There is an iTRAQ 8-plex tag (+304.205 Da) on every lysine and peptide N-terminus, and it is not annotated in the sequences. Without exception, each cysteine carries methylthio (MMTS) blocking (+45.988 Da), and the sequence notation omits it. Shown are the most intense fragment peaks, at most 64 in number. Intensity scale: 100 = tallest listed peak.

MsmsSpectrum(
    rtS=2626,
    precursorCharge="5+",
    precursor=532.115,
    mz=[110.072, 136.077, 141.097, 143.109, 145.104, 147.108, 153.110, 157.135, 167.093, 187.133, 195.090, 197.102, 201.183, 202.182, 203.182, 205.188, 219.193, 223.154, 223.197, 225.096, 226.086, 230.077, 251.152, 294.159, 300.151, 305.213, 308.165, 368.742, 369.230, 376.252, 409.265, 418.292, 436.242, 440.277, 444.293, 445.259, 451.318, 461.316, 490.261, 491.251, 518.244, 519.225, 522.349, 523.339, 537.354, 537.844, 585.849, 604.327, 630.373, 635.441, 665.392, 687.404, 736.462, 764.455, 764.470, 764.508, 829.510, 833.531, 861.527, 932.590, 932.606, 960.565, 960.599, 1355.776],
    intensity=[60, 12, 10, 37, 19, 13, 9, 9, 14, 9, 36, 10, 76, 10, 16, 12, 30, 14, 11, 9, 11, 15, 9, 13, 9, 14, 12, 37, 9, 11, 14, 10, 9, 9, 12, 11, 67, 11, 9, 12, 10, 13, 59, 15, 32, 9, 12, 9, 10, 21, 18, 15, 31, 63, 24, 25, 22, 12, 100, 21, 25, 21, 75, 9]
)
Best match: RFGVPVIADGGIQNVGHIAK (confident)
Mods: only the fixed ones; Formula: C106[13C]14H198N34[15N]2O31; Theoretical neutral mass: 2655.5434 Da; Bond coverage: 12 of 19; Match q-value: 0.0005; From protein: Inosine-5'-monophosphate dehydrogenase 2 (IMPDH2, P12268); Precursor neutral mass: 2655.539 Da; Residues whose order the peaks leave open: F2-G3, I7-D9, Q13-V15, G16-H17
Fragment annotation:
110.072 → immonium H
230.077 → internal DGG
305.213 → tag ion
451.318 → y1
461.316 → b1
522.349 → y2
585.849 → y8^2
630.373 → b9^2
635.441 → y3
665.392 → b3
687.404 → b11^2
764.470 → b4
829.510 → y5
833.531 → a5
861.527 → b5
960.599 → b6
1355.776 → b11-18

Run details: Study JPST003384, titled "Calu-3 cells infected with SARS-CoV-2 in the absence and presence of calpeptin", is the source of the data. The sample derives from Homo sapiens. Sample conditions: strain: Calu-3; material: cells. Cleaved with trypsin. The experiment used TripleTOF 5600 as its mass spectrometer.